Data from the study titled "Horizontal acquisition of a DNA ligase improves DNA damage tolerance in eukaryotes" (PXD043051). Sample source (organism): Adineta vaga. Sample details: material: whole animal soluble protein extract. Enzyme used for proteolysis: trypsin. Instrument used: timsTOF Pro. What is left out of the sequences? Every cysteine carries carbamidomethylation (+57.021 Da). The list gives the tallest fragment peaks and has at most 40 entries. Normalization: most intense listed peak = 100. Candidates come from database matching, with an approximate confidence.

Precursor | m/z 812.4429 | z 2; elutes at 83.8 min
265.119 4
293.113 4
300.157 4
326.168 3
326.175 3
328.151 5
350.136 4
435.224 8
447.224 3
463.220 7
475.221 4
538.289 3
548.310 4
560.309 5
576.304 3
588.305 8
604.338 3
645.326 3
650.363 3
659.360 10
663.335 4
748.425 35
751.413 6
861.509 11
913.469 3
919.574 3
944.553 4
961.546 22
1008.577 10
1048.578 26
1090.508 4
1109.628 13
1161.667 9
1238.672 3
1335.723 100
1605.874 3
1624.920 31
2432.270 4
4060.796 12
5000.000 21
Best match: LEGYISPIFAAISSR - probable, 90%
Chemical formula: C75H118N18O22
Matched intensity: 25%
Order not shown by the fragments: L1-G3, P7-I8, A10-R15
Annotated peaks:
300.157 b3
350.136 int EGY
435.224 a4
463.220 b4
548.310 a5
576.304 b5
604.338 y6
645.326 b6-H2O
663.335 b6
751.413 y7
961.546 y9
1048.578 y10
1161.667 y11